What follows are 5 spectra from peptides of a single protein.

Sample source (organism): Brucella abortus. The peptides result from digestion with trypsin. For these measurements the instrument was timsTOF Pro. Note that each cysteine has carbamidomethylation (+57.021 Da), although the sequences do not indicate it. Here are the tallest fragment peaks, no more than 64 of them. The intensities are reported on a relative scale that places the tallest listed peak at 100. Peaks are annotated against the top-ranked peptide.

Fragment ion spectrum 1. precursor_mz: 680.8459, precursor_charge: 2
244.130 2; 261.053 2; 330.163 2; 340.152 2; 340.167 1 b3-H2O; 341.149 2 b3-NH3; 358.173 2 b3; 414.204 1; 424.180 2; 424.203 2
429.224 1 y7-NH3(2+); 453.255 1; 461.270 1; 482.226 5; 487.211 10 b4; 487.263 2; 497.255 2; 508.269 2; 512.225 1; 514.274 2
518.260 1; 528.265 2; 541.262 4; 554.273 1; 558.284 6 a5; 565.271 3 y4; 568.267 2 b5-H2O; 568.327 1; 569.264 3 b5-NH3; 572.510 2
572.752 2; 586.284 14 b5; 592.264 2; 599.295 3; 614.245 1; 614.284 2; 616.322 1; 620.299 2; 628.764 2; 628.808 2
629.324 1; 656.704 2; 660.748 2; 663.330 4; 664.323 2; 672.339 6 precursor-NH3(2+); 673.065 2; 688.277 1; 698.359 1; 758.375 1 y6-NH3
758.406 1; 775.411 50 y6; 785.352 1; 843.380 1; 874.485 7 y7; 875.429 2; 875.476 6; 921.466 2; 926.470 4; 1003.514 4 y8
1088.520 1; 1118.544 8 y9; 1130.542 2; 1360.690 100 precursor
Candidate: NKDEVPINEFR
Probability correct: 0.99
Other possibilities: none found

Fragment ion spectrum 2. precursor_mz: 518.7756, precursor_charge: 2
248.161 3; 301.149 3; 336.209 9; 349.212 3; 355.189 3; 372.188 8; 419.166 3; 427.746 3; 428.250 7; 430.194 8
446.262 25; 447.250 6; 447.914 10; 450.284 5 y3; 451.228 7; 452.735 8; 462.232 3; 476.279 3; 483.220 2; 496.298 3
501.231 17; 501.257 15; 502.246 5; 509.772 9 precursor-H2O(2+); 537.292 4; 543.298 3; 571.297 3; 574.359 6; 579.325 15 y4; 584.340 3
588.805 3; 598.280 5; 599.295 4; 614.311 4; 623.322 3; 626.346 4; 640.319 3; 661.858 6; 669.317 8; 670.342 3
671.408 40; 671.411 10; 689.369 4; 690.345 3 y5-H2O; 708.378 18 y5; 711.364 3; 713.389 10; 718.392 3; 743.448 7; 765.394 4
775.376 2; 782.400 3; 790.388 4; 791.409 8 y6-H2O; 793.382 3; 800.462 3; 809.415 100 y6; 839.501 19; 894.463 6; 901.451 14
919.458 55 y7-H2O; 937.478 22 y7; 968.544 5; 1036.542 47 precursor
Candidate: VQTEEFKR
Probability correct: 0.99
Other possibilities: none found
Looks chimeric with: VLAGKDEPAPKPTTK, 3+, precursor 517.96. Ions: y2 248.161, y3 349.212, y4 446.262, y5 574.359, b6 584.340, y6 671.411, b7 713.389, y8 839.501, y9 968.544

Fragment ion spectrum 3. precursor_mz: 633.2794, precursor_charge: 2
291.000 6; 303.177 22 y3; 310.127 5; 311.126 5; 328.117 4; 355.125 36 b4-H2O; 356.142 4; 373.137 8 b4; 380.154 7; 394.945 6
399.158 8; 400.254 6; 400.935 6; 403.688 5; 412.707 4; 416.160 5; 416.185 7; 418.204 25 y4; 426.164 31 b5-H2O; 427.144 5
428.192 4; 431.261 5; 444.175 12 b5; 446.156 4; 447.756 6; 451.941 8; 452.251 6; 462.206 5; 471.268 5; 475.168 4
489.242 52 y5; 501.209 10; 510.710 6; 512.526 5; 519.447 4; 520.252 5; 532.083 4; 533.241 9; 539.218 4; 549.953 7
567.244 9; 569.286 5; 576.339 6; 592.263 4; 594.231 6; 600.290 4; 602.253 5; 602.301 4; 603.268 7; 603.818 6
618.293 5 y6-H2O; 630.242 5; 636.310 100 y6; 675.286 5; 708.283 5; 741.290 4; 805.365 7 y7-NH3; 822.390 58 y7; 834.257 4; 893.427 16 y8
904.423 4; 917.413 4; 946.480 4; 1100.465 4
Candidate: EGADAWFADGAR
Probability correct: 0.99
Other possibilities: none found

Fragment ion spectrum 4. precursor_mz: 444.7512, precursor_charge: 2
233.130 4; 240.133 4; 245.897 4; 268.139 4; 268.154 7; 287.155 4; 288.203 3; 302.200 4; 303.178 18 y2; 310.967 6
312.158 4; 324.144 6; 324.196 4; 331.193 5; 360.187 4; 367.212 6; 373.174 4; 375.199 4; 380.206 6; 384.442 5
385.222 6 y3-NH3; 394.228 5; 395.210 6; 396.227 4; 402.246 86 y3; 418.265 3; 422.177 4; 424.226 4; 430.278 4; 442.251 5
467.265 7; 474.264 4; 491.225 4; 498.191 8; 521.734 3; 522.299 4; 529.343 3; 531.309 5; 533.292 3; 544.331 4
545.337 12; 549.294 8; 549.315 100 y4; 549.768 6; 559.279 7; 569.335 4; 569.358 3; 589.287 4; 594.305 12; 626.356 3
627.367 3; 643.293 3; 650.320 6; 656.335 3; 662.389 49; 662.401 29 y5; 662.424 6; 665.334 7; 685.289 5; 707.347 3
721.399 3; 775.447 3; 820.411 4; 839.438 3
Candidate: EPLFVQR
Probability correct: 0.95
Other possibilities: none found

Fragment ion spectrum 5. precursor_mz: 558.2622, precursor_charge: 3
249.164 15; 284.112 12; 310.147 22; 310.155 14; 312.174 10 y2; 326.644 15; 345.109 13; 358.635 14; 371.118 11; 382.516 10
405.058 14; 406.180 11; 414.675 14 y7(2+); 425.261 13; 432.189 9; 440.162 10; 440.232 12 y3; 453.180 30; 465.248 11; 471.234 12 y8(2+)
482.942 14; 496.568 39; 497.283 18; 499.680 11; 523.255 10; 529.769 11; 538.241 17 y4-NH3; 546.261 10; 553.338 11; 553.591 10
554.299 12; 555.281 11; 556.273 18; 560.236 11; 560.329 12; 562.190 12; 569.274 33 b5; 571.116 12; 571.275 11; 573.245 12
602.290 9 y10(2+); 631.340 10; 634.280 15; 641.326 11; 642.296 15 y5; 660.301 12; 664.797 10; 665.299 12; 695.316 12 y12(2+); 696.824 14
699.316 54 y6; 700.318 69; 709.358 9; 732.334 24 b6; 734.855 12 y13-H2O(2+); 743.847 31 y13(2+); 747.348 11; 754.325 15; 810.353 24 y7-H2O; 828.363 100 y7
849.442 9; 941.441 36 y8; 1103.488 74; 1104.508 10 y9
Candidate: WPADVYLEGSDQHR
Probability correct: 0.99
Other possibilities: none found

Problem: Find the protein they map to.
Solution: Isoleucine--tRNA ligase (ileS, P0C123).

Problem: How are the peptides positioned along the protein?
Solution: EPLFVQR (30-36), NKDEVPINEFR (121-131), VQTEEFKR (144-151), EGADAWFADGAR (544-555), WPADVYLEGSDQHR (596-609).

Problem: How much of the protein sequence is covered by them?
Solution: Coverage by residue: 52 of 972 (5%).